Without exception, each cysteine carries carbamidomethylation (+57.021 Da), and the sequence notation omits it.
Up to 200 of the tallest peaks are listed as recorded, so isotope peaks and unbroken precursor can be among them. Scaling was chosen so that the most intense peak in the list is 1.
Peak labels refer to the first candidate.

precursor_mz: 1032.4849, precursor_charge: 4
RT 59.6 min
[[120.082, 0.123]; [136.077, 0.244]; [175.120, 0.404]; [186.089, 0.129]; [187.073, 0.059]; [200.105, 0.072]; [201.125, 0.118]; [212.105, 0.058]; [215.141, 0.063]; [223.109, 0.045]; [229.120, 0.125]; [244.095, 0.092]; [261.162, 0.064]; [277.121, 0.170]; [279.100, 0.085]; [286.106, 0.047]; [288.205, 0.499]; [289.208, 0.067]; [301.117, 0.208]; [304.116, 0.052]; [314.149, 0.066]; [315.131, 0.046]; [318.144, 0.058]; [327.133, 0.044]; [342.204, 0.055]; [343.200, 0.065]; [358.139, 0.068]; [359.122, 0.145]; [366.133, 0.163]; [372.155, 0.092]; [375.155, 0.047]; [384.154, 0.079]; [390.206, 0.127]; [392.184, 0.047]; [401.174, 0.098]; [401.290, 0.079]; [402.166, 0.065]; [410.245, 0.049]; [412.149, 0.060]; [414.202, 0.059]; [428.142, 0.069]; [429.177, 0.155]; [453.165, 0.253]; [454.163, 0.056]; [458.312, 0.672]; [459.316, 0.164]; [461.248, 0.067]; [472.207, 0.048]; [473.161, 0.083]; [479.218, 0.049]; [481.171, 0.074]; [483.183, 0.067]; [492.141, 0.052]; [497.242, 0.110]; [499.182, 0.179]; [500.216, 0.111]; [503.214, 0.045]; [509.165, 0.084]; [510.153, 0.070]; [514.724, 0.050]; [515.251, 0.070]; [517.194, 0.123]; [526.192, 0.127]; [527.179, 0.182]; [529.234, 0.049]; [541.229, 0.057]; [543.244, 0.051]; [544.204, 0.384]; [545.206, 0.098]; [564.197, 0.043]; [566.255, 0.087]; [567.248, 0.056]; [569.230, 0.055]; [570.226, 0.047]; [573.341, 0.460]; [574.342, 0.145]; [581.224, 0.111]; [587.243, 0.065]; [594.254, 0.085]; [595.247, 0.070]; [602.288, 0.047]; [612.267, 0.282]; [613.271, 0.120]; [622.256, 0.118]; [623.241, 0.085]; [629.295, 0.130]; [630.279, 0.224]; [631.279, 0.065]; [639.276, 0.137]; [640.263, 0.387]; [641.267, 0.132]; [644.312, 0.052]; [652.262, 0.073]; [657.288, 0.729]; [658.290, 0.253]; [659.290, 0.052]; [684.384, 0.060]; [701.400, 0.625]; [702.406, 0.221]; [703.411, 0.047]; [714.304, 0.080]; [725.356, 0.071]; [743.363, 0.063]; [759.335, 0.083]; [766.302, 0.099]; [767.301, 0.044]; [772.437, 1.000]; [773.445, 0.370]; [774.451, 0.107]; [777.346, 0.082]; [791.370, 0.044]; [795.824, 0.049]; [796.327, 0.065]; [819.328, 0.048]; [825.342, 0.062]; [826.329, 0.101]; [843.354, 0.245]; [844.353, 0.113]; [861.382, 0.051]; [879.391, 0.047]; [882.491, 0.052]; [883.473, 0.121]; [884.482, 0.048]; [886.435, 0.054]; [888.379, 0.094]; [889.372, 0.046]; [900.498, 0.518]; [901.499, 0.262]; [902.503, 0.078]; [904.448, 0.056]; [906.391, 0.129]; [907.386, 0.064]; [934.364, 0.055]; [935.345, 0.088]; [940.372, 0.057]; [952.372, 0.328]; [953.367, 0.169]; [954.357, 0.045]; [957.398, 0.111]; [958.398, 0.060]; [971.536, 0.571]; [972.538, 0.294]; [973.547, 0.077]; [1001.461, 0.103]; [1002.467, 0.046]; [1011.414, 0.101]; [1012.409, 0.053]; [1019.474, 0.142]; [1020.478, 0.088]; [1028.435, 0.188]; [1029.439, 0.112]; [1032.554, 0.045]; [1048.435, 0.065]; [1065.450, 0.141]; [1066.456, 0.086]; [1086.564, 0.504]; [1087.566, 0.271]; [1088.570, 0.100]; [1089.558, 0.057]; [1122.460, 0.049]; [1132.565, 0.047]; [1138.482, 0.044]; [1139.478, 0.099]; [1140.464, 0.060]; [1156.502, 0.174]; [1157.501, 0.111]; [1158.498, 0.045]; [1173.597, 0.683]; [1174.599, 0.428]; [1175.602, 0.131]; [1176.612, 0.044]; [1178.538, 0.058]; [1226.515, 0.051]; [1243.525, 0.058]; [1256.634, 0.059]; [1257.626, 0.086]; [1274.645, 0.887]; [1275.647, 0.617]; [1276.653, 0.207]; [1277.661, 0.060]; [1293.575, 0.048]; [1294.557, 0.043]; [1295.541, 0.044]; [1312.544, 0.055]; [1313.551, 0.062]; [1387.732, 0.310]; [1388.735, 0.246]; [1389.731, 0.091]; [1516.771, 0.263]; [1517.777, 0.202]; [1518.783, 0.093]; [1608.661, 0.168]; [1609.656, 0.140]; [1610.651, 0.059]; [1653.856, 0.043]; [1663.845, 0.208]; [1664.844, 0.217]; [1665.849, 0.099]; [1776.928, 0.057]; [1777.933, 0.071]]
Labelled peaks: 175.120 [y1], 288.205 [y2], 401.290 [y3], 458.312 [y4], 573.341 [y5], 701.400 [y6], 772.437 [y7], 900.498 [y8], 971.536 [y9], 1086.564 [y10], 1173.597 [y11], 1274.645 [y12], 1387.732 [y13], 1516.771 [y14], 1663.845 [y15], 1776.928 [y16], 186.089 [b2], 301.117 [b3], 429.177 [b4], 544.204 [b5], 657.288 [b6], 843.354 [b8], 957.398 [b9], 1028.435 [b10], 1156.502 [b11], 1243.525 [b12], 1608.661 [b15], 882.491 [y8-H2O], 883.473 [y8-NH3], 1256.634 [y12-H2O], 1257.626 [y12-NH3], 412.149 [b4-NH3], 526.192 [b5-H2O], 527.179 [b5-NH3], 639.276 [b6-H2O], 640.263 [b6-NH3], 825.342 [b8-H2O], 826.329 [b8-NH3], 940.372 [b9-NH3], 1011.414 [b10-NH3], 1138.482 [b11-H2O], 1139.478 [b11-NH3], 1312.544 [b13-H2O], 629.295 [a6], 187.073 [internal-GE], 200.105 [internal-AQ], 201.125 [internal-DI-CO], 215.141 [internal-IT], 229.120 [internal-DI], 244.095 [internal-DQ], 261.162 [internal-LF], 277.121 [internal-FE], 279.100 [internal-YD], 286.106 [internal-TSD-H2O], 304.116 [internal-TSD], 314.149 [internal-NAQ], 315.131 [internal-ENA], 342.204 [internal-DII], 343.200 [internal-GTAL], 358.139 [internal-NDQ], 359.122 [internal-DQD], 366.133 [internal-SYD], 372.155 [internal-GENA], 375.155 [internal-TSDA], 390.206 [internal-LFE], 392.184 [internal-YDI], 402.166 [internal-SDAQ], 414.202 [internal-QDIG], 453.165 [internal-SSYD], 472.207 [internal-DQDI], 479.218 [internal-SYDI], 120.082 [imm F], 136.077 [imm Y], 289.208 [y2 13C], 459.316 [y4 13C], 545.206 [b5 13C], 574.342 [y5 13C], 641.267 [b6-NH3 13C], 658.290 [b6 13C], 659.290 [b6 13C2], 702.406 [y6 13C], 703.411 [y6 13C2], 773.445 [y7 13C], 774.451 [y7 13C2], 844.353 [b8 13C], 884.482 [y8-NH3 13C], 901.499 [y8 13C], 902.503 [y8 13C2], 958.398 [b9 13C], 972.538 [y9 13C], 973.547 [y9 13C2], 1012.409 [b10-NH3 13C], 1029.439 [b10 13C], 1087.566 [y10 13C], 1088.570 [y10 13C2], 1157.501 [b11 13C], 1158.498 [b11 13C2], 1174.599 [y11 13C], 1175.602 [y11 13C2], 1176.612 [y11 13C3], 1275.647 [y12 13C], 1276.653 [y12 13C2], 1277.661 [y12 13C3], 1313.551 [b13-H2O 13C], 1388.735 [y13 13C], 1389.731 [y13 13C2], 1517.777 [y14 13C], 1518.783 [y14 13C2], 1609.656 [b15 13C], 1610.651 [b15 13C2], 1664.844 [y15 13C], 1665.849 [y15 13C2], 1777.933 [y16 13C]
Best candidate: ANDQDIGENAQSSYDIIDGDGTALFEITSDAQAQDGIIR
Match confidence: 0.99
Alternative assignments: -
Mods: none
Chemical formula: C172H268N48O70
Theoretical neutral mass: 4125.8887 Da
Explained intensity: 75%
Protein match: Cadherin-8 (CDH8, P55286)
Residues: 300-338
Species: Homo sapiens
Precursor neutral mass: 4125.910 Da
Residues whose order the peaks leave open: A1-N2, G7-E8, S13-D15, I16-A23

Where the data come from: Sampled organism(s): Homo sapiens. Enzyme used for proteolysis: trypsin. Ions fragmented via HCD.